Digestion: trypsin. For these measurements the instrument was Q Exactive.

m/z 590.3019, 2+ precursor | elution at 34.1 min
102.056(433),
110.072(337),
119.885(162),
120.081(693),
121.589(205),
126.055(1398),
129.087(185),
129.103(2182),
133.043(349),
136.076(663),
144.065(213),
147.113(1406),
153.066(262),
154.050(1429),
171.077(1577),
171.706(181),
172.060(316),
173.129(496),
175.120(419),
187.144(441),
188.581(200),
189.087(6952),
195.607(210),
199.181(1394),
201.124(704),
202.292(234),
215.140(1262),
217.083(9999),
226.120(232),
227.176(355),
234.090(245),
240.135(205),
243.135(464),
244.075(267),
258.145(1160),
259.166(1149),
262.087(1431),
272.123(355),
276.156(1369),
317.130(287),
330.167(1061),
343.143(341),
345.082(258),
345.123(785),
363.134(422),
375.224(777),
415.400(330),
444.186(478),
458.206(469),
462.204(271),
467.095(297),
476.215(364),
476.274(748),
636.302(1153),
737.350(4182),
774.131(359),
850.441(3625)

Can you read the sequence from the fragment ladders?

A neutral mass of 1178.589 Da follows from the precursor at m/z 590.3019 with charge 2+.

y series, read from the C-terminus, starting from water plus a proton (19.018):
y1 147.113: +128.095 = K
y2 276.156: +129.043 = E
y3 375.224: +99.068 = V
y4 476.274: +101.050 = T
y5 636.302: +160.028 = C(+57.02)
y6 737.350: +101.048 = T
y7 850.441: +113.091 = L/I
Difference between MH+ and the last y ion: 329.16 = an open gap

b series (read from the N-terminus; start 1.007, a proton):
b2 217.083: +216.076 = a mass that would fit D + T, or E + S
b3 330.167: +113.084 = L/I

Combined: [216.076]LLTC(+57.02)TVEK. These steps give only the mass of each gap. Leu and Ile weigh the same, so both are written L.

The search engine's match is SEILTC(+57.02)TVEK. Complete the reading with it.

216.076 Da is SE, whose residues add up to 216.075.
Calculated mass 1178.585 Da; observed 1178.589 Da.

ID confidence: near certain
Marked peaks: 147.113 = y1 | 276.156 = y2 | 375.224 = y3 | 476.274 = y4 | 636.302 = y5 | 737.350 = y6 | 850.441 = y7 | 217.083 = b2 | 330.167 = b3 | 129.103 = y1-H2O | 258.145 = y2-H2O | 189.087 = a2 | 173.129 = internal TV-CO | 187.144 = internal LT-CO | 199.181 = internal IL-CO | 201.124 = internal TV | 215.140 = internal LT | 227.176 = internal IL | 234.090 = internal TC(+57.02)-CO | 243.135 = internal EI | 244.075 = internal TC(+57.02)-H2O | 262.087 = internal TC(+57.02) | 345.123 = internal TC(+57.02)T-H2O | 363.134 = internal TC(+57.02)T | 462.204 = internal TC(+57.02)TV | 476.215 = internal LTC(+57.02)T | 102.056 = Imm-E | 133.043 = Imm-C(cam)